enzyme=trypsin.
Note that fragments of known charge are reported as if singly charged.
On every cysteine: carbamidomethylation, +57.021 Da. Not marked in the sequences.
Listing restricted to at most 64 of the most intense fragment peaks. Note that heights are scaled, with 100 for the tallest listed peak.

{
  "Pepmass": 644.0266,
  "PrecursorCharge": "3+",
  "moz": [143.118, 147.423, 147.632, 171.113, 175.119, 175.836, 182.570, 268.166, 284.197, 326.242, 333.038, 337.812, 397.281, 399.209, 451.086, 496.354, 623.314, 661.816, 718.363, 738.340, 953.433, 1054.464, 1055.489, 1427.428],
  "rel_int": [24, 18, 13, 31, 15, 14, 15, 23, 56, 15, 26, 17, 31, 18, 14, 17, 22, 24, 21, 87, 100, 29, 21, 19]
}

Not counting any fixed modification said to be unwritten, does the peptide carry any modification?
No, none to report.

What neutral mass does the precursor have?
M = (m/z − 1.00728) × 3 = 1929.058 Da.

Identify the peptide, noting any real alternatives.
{"AVLLVLPGLTGSADADYVR": "99%"}

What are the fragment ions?
y1 (175.119), y5 (623.314), y6 (738.340), y9 (953.433), b2 (171.113), b3 (284.197), b4 (397.281), b5 (496.354), a2 (143.118), internal-LPG (268.166), internal-VLL (326.242)

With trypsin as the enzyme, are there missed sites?
Missed sites: 0.

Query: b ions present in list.
b2, b3, b4 and b5.

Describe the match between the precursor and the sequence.
The calculated value is m/z 644.0263, and the resulting error is +0.4 ppm.

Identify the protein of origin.
Phospholipase ABHD3 (LOC118278286, A0A2H1WGG5, Spodoptera frugiperda), residues 117 to 135 (not unique: other genes encoding it, 1).